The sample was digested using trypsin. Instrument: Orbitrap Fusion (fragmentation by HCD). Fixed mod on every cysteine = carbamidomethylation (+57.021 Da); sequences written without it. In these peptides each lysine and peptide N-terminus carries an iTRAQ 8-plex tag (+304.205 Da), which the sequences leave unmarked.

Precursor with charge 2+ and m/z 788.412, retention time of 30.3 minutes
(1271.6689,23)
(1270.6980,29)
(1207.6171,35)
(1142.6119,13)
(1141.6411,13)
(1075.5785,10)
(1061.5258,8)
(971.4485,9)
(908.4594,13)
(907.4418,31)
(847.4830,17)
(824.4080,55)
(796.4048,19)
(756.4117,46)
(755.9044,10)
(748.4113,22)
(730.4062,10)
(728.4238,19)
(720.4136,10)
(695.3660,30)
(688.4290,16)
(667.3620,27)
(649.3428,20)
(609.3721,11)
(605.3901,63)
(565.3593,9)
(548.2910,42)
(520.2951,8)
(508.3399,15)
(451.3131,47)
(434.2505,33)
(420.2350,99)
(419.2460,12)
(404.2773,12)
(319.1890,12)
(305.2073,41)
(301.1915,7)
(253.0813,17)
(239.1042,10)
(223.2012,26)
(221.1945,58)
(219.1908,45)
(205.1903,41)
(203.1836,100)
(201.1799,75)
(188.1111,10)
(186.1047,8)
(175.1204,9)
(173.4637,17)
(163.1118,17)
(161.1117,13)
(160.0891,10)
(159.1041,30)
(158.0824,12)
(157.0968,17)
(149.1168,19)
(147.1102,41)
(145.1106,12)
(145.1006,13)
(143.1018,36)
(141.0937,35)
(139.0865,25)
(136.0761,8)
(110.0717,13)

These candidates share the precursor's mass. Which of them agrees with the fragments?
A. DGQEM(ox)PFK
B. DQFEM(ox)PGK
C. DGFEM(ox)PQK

Answer: B

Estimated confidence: 0.99
Identified fragments: 420.2350 [b1], 451.3131 [y1], 508.3399 [y2], 520.2951 [a2], 548.2910 [b2], 605.3901 [y3], 667.3620 [a3], 688.4290 [y4-CH4SO], 695.3660 [b3], 824.4080 [b4], 907.4418 [b5-CH4SO], 971.4485 [b5]
Another precursor seems to contribute: EGGTVVYGGK/2 at m/z 787.95, with 565.3593 [y3], 649.3428 [b4], 728.4238 [y4], 748.4113 [b5], 847.4830 [b6], 1141.6411 [y9]